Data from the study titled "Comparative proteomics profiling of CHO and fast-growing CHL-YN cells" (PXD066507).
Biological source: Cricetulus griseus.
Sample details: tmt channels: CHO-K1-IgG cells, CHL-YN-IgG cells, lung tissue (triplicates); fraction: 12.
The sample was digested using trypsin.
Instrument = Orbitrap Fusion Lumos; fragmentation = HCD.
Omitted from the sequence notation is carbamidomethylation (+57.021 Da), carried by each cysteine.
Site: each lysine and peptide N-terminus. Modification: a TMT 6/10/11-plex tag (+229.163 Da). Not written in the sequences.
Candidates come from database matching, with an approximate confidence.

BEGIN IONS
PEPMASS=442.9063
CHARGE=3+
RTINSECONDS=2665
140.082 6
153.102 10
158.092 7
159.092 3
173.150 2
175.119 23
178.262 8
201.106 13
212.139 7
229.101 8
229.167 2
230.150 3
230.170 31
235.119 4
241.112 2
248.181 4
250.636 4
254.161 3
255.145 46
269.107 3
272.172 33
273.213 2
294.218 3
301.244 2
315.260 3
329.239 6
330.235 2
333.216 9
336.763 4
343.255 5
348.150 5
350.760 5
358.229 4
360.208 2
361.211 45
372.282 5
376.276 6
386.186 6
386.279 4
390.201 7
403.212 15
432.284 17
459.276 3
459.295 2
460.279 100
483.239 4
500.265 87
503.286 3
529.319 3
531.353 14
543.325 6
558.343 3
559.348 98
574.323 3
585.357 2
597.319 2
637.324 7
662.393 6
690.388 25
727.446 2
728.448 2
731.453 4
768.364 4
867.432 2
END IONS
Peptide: MVVMHPMPR - very high, 99%
Formula: C55[13C]4H100N15[15N]O12S3 | Calculated monoisotopic mass: 1325.6973 Da | Precursor mass error: -0.2 ppm | Matched intensity: 81% | Observed mass: 1325.697 Da | Order taken from the database: none
Identified fragments:
ion	m/z
y1-NH3	158.092
y1	175.119
int. PM-CO	201.106
int. PM	229.101
cleaved tag	230.170
int. HP	235.119
int. MH-CO	241.112
y4++	250.636
y2-H2O	254.161
y2-NH3	255.145
int. MH	269.107
y2	272.172
a1	333.216
b1	361.211
y3-NH3	386.186
y3	403.212
a2	432.284
b2	460.279
y4-NH3	483.239
y4	500.265
a3	531.353
b3	559.348
y5	637.324
a4	662.393
b4	690.388
y6	768.364
y7	867.432